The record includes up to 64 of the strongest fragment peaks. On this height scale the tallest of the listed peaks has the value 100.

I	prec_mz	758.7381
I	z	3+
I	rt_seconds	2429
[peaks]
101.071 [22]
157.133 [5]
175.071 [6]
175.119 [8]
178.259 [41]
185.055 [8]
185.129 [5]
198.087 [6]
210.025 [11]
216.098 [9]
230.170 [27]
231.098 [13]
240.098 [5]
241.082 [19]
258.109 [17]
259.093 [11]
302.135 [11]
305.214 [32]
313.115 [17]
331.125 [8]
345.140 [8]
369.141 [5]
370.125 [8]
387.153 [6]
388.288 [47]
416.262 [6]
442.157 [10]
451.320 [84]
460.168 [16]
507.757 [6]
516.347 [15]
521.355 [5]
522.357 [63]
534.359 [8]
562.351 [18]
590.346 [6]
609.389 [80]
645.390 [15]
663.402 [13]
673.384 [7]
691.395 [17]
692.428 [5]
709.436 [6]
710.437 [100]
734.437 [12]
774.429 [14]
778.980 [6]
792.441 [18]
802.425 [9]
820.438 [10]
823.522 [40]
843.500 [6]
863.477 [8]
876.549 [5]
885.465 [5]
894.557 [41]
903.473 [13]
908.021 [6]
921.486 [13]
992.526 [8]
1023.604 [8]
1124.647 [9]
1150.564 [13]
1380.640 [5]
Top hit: DSQEEEK[TMTpro]TEALTSAK[TMTpro] [secure]
Modified residues: a TMTpro tag on K7 and a TMTpro tag on K15
Calculated monoisotopic mass: 2273.1884 Da
Mass error: +1.8 ppm
Share of listed intensity explained: 78%
Backbone bonds with an ion: 12 of 14
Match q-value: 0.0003
Measured neutral mass: 2273.192 Da
Order not fixed by the main ion series: D1-Q3
Peak assignments:
m/z 101.071: Imm-Q
m/z 157.133: int(AL-CO)
m/z 175.071: a2
m/z 185.055: b2-H2O
m/z 185.129: int(AL)
m/z 198.087: int(SQ-H2O)
m/z 216.098: int(SQ)
m/z 231.098: int(TE)
m/z 240.098: int(QE-H2O)
m/z 241.082: int(EE-H2O)
m/z 258.109: int(QE)
m/z 259.093: int(EE)
m/z 302.135: int(TEA)
m/z 305.214: intact tag
m/z 313.115: b3-H2O
m/z 331.125: b3
m/z 345.140: int(SQE)
m/z 369.141: int(QEE-H2O)
m/z 387.153: int(QEE)
m/z 442.157: b4-H2O
m/z 451.320: y1
m/z 460.168: b4
m/z 516.347: int(K[TMTpro]T-H2O)
m/z 522.357: y2
m/z 534.359: int(K[TMTpro]T)
m/z 562.351: int(EK[TMTpro])
m/z 609.389: y3
m/z 645.390: int(EK[TMTpro]T-H2O)
m/z 663.402: int(EK[TMTpro]T)
m/z 673.384: int(EEK[TMTpro]-H2O)
m/z 691.395: int(EEK[TMTpro])
m/z 692.428: y4-H2O
m/z 710.437: y4
m/z 734.437: int(K[TMTpro]TEA)
m/z 778.980: y9^2
m/z 792.441: int(EEK[TMTpro]T)
m/z 820.438: int(EEEK[TMTpro])
m/z 823.522: y5
m/z 843.500: y10^2
m/z 876.549: y6-H2O
m/z 894.557: y6
m/z 908.021: y11^2
m/z 1023.604: y7
m/z 1124.647: y8
m/z 1150.564: b7
m/z 1380.640: b9

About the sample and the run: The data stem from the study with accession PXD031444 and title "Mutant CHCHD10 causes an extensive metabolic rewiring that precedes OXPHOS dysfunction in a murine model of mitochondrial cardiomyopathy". Sample organism: Mus musculus. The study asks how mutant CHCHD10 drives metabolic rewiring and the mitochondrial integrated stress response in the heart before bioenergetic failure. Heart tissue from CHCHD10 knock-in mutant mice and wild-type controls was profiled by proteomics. Experimental condition: material: heart. Digested with trypsin. Data were collected with HCD fragmentation on Orbitrap Fusion Lumos.